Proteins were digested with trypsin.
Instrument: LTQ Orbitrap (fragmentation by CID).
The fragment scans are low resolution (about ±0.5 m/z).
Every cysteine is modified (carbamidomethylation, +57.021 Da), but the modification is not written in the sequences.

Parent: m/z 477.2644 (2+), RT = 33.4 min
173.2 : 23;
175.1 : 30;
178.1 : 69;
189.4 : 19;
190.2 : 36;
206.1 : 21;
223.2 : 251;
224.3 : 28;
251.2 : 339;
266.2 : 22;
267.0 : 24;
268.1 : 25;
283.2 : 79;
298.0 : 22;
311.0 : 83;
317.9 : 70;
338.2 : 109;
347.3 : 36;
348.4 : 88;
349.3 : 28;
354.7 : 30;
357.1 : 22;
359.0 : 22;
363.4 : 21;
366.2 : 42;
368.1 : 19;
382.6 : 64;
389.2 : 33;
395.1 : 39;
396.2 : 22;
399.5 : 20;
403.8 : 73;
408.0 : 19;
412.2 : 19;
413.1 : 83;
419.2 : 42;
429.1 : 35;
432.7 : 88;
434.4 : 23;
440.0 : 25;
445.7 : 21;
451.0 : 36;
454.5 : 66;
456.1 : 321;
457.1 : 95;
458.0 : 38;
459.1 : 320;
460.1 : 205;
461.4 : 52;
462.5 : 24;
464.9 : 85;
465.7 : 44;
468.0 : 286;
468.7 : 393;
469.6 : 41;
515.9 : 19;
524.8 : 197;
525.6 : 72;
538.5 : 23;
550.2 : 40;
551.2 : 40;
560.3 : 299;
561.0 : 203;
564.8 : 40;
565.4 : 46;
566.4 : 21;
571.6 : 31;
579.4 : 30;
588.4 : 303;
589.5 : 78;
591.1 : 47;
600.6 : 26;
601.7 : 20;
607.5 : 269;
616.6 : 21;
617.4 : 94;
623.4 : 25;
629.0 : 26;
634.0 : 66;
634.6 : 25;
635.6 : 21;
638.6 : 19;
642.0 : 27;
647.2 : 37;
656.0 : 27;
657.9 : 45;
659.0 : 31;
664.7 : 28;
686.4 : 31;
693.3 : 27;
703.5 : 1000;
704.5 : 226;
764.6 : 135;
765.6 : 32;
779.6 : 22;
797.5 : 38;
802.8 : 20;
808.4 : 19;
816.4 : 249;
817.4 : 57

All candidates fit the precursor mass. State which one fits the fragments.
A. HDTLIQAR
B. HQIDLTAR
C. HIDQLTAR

C, namely HIDQLTAR.

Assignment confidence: secure, 99%
Fragment matches:
  175.1 y1
  223.2 a2
  251.2 b2
  338.2 a3
  347.3 y3
  348.4 b3-H2O
  366.2 b3
  468.7 parent-H2O^2
  588.4 y5
  589.5 y5 13C
  607.5 b5
  703.5 y6
  704.5 y6 13C
  779.6 b7
  816.4 y7
  817.4 y7 13C